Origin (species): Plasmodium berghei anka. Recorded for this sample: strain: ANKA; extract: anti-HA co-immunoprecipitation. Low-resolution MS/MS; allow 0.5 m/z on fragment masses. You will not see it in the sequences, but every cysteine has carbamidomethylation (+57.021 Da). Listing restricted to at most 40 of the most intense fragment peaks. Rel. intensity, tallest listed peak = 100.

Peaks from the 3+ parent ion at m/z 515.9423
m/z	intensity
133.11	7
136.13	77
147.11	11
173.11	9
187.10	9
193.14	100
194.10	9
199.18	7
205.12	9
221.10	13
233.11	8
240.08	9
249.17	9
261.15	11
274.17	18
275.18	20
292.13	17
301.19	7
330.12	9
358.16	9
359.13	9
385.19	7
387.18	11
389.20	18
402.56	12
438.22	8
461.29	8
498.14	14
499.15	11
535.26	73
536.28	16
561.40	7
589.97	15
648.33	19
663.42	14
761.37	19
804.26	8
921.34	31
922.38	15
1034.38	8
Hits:
1) GYFGSLCLLPYKK 99%
Calculated mass: 1544.8061 Da
Error: -0.7 ppm
Bonds covered: 11 of 12
Precursor neutral mass: 1544.805 Da
Marked peaks: a2 = 193.14, immonium Y = 136.13, y4 = 535.26, y7 = 921.34, y2 = 275.18, y5 = 648.33, y6 = 761.37, y4 iso1 = 536.28, y10++ = 589.97, y7 iso1 = 922.38, y11++ = 663.42, b2 = 221.10, y1 = 147.11, y3 = 438.22, y7++ = 461.29, y8 = 1034.38, y9++ = 561.40